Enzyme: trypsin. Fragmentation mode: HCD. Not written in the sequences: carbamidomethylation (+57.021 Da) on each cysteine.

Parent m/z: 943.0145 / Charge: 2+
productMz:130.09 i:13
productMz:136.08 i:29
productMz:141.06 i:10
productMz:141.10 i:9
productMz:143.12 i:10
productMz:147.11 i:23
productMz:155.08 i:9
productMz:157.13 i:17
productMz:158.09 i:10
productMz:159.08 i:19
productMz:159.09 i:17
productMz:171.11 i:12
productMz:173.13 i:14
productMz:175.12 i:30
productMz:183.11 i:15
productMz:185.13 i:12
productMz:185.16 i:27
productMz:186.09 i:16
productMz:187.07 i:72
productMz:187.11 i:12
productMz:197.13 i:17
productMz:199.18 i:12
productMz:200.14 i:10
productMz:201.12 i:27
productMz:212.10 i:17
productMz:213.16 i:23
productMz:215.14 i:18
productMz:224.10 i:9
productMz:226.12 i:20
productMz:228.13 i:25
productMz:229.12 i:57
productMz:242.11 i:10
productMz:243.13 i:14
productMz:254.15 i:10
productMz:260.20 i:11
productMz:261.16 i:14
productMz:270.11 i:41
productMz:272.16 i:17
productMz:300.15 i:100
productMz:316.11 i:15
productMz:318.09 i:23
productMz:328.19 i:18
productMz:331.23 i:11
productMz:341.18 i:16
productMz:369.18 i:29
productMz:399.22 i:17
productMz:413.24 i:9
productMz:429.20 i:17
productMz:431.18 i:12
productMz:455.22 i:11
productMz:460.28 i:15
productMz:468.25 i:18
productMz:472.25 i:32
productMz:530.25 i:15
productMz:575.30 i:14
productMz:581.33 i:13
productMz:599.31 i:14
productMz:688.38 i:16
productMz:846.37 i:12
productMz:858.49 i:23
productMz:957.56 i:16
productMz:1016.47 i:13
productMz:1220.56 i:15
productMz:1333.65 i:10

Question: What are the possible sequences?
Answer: {"GELVSDDLVVGIIDEAIK": "secure, 99%"}

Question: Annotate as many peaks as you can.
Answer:
130.09,y1-NH3
147.11,y1
159.08,a2
187.07,b2
260.20,y2
272.16,a3
300.15,b3
316.11,internal DEA
318.09,internal SDD
328.19,internal DLV
331.23,y3
399.22,b4
429.20,internal IDEA
431.18,internal SDDL
460.28,y4
468.25,b5-H2O
575.30,y5
688.38,y6
858.49,y8
957.56,y9

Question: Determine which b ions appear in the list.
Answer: b2, b3 and b4.

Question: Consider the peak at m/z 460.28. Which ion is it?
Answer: m/z 460.28, ion y4, the last 4 residues (EAIK), charge 1+.